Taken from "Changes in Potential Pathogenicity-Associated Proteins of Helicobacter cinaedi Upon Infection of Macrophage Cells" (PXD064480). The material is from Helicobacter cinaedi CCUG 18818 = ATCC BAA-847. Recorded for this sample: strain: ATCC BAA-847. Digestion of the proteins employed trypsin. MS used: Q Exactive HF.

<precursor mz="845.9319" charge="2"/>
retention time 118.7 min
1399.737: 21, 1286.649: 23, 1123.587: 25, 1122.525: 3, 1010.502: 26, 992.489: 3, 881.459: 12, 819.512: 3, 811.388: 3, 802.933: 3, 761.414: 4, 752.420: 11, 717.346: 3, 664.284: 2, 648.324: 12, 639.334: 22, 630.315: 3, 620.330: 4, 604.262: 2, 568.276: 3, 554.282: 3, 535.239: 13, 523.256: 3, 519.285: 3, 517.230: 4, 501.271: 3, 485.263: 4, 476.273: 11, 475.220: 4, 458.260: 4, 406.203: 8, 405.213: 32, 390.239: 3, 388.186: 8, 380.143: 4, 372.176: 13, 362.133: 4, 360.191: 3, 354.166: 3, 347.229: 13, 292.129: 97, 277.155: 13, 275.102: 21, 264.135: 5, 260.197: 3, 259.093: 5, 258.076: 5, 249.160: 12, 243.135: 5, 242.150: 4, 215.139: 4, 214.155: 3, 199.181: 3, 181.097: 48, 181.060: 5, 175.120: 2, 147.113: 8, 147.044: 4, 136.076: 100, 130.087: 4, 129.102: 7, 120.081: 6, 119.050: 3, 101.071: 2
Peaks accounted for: 101.071 imm. Q, 129.102 y1-H2O, 130.087 y1-NH3, 136.076 imm. Y, 147.113 y1, 214.155 internal QL-CO, 215.139 internal IE-CO, 242.150 internal QL, 243.135 internal IE, 249.160 internal LY-CO, 259.093 internal EE, 260.197 y2, 264.135 a2, 275.102 b2-NH3, 277.155 internal LY, 292.129 b2, 347.229 y3, 354.166 internal IEE-H2O, 362.133 internal YES-H2O, 372.176 internal IEE, 380.143 internal YES, 388.186 b3-NH3, 390.239 internal LYI, 405.213 b3, 458.260 y4-H2O, 476.273 y4, 485.263 internal IEEI, 535.239 internal YIEE, 568.276 b4, 639.334 y5, 752.420 y6, 881.459 y7, 992.489 y8-H2O, 1010.502 y8, 1123.587 y9, 1286.649 y10, 1399.737 y11
Possible peptides:
1. YQLYIEEIYESIK (0.99)
Mods: none
Molecular formula: C80H119N15O25
Mass error: -0.5 ppm
Bonds covered: 11 of 12
Species: Helicobacter cinaedi